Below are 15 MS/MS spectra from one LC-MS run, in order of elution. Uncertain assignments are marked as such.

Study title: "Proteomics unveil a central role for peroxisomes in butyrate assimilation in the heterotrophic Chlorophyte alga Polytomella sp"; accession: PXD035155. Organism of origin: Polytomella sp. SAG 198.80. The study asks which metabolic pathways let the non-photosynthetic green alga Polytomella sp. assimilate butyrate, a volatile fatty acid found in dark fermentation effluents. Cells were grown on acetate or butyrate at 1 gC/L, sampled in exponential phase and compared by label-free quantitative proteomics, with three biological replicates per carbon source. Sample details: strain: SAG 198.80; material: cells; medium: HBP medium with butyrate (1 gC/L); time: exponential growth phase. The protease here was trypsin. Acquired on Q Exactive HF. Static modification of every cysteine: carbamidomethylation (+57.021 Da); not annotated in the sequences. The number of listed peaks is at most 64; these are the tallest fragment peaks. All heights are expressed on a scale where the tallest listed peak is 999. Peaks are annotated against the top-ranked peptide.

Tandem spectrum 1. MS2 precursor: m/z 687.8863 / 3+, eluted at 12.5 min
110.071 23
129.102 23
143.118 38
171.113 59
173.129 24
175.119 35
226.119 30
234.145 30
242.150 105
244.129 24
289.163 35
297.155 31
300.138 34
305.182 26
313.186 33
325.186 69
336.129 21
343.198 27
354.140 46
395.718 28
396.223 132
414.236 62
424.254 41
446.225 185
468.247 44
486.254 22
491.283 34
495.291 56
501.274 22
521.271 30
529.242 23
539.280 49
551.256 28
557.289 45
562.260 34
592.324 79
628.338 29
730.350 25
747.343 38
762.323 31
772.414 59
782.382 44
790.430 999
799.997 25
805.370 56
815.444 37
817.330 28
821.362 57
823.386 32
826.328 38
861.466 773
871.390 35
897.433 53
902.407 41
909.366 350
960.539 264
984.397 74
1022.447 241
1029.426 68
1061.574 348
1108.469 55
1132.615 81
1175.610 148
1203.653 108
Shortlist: no reliable match

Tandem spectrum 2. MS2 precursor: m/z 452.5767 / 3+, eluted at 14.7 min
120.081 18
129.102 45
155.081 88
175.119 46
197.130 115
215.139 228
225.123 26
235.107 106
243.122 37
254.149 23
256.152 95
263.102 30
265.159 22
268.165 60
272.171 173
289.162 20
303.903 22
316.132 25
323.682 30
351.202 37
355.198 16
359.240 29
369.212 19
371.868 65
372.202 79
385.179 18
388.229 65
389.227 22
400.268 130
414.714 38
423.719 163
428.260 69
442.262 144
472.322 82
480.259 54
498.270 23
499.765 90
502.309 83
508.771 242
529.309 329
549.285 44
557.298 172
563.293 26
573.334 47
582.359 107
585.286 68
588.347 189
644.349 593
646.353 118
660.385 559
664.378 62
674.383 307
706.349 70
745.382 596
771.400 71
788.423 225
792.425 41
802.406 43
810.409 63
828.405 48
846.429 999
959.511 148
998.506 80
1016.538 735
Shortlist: no reliable match

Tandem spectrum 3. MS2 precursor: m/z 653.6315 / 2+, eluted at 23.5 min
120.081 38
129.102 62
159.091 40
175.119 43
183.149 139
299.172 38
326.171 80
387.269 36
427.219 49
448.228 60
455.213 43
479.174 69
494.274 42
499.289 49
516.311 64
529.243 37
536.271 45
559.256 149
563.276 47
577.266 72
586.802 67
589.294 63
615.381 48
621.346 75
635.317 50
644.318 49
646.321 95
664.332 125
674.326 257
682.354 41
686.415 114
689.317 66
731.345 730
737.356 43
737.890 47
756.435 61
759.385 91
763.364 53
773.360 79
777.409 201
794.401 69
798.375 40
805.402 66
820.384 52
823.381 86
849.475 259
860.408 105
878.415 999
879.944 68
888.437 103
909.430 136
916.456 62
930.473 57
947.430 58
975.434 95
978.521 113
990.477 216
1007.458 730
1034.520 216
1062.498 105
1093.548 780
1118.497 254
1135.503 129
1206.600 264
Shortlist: none found

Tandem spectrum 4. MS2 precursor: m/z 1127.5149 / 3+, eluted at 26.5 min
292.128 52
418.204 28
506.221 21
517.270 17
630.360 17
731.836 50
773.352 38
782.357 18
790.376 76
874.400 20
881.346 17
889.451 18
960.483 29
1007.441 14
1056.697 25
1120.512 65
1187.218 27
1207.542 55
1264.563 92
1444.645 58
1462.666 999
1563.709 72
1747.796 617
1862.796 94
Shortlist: unassigned

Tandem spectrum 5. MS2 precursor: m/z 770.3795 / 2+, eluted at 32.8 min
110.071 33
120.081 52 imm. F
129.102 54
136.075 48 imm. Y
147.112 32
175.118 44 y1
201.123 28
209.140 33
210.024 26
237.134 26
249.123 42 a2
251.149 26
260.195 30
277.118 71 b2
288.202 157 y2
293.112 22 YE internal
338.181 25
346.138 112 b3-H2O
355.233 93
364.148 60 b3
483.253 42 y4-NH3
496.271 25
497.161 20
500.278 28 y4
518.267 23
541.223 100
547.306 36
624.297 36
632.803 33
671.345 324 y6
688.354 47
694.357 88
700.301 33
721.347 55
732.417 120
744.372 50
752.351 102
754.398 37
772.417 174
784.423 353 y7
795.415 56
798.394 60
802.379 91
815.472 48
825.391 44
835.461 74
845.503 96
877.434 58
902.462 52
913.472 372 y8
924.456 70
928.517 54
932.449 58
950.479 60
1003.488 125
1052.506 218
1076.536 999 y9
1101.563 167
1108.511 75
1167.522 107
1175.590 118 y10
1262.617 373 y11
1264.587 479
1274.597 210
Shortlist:
- FESVYEIGNPDLR with an M+1 precursor - probable, 90%
PTMs: none | Molecular formula: C69H103N17O23 | Explained intensity: 47%

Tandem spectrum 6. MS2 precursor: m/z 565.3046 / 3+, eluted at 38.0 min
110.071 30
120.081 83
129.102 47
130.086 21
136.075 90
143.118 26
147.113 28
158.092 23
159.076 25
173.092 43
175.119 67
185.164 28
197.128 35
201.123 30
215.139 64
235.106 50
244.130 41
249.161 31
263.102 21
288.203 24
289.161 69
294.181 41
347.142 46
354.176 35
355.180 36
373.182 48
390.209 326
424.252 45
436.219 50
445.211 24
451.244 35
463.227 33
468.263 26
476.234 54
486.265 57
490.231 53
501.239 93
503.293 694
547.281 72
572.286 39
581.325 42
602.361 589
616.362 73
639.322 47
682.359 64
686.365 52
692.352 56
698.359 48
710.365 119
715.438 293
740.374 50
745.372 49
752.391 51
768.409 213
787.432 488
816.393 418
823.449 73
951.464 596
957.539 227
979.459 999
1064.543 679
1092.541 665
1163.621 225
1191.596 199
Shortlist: no reliable match

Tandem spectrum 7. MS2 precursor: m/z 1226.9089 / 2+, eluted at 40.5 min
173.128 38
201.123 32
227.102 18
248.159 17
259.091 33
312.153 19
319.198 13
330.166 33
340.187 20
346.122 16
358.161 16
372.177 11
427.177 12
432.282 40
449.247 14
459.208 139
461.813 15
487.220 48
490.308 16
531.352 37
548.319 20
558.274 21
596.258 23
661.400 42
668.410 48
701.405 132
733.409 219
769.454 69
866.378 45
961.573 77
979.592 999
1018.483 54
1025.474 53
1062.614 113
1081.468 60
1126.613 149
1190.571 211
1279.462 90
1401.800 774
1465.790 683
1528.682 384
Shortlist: unidentified

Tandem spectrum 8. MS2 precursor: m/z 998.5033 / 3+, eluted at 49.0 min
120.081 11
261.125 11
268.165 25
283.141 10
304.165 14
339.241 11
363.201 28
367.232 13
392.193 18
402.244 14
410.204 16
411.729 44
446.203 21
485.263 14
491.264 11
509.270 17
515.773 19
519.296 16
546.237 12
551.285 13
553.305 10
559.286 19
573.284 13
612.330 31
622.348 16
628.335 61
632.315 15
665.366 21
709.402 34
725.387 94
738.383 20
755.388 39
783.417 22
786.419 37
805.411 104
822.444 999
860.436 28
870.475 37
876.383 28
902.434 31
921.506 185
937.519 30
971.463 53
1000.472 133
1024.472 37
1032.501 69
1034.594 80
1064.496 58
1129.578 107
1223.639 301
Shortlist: unassigned

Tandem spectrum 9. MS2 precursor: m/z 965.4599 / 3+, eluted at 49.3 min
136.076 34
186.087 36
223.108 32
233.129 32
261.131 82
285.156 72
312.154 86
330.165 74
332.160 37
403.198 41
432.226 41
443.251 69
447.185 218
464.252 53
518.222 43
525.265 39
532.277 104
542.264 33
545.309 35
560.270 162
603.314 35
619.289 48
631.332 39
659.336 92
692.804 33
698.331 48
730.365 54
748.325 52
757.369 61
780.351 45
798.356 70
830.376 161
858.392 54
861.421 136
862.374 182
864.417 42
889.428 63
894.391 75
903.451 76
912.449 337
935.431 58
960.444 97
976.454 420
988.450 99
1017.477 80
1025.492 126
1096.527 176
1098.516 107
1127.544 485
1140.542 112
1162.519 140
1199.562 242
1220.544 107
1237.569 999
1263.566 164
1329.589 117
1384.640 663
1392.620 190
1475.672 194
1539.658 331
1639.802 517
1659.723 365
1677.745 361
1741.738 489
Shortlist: no reliable match

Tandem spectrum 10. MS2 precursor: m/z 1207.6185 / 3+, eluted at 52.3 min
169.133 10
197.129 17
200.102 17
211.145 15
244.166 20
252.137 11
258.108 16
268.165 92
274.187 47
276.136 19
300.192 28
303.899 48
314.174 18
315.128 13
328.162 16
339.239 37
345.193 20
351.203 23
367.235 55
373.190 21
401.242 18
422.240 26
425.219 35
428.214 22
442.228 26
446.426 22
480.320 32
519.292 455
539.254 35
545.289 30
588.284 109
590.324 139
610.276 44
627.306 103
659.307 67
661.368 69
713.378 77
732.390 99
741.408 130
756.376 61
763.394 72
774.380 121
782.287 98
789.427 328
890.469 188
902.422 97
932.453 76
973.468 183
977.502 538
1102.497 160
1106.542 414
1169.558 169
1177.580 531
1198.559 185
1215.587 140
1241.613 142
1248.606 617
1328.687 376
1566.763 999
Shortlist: none found

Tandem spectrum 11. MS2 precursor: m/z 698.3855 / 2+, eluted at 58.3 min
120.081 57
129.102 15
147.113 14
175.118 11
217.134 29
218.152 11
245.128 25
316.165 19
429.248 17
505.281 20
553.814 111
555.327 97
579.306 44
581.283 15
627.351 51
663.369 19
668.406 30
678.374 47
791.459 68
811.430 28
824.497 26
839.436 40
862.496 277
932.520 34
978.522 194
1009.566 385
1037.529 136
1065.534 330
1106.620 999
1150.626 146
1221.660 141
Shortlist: unknown

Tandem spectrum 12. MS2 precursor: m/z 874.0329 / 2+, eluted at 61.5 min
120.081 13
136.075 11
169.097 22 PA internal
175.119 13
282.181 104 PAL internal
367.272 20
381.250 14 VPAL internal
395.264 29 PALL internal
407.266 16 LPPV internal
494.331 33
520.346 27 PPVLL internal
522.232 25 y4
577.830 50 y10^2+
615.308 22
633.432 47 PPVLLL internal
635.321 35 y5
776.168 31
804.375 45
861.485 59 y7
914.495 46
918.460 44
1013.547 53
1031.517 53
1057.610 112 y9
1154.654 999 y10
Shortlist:
- VVPALLPPVLLLCQSK - probable, 85%
- anything else - outside chance, 15%
PTMs: only the fixed ones | Molecular formula: C82H143N19O20S | Explained intensity: 80% | From protein: Uncharacterized protein (PPAR00522_LOCUS18774, A0A7S0VE57) | Position in protein: 233-248

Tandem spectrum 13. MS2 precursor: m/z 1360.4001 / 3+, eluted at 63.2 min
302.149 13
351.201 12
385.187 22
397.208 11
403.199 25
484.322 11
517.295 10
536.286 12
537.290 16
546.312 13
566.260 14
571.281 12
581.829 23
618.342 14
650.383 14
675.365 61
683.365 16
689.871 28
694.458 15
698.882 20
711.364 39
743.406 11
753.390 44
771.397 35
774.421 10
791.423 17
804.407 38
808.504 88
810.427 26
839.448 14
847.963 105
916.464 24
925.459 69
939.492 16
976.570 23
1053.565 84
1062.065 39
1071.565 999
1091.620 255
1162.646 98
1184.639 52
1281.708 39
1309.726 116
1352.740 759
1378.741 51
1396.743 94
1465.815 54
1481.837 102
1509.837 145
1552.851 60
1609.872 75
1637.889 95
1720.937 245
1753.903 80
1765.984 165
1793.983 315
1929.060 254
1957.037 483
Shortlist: no reliable match

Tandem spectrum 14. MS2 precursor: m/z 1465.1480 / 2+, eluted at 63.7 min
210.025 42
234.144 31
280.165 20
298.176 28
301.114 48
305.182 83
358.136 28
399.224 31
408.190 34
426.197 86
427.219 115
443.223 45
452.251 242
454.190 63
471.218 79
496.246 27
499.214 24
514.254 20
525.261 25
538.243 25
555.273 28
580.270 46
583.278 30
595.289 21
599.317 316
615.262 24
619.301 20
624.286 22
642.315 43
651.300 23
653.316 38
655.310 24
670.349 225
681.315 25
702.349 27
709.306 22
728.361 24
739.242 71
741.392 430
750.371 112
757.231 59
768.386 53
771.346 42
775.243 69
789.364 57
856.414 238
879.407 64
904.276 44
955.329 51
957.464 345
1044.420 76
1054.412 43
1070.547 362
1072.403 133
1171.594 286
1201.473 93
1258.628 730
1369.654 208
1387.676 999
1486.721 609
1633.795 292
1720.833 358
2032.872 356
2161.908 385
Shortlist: unidentified

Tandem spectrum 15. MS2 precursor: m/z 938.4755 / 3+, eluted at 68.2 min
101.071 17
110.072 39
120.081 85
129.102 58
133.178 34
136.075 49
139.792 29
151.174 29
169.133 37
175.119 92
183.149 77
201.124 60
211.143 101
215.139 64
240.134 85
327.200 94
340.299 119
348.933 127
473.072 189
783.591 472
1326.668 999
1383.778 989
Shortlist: unidentified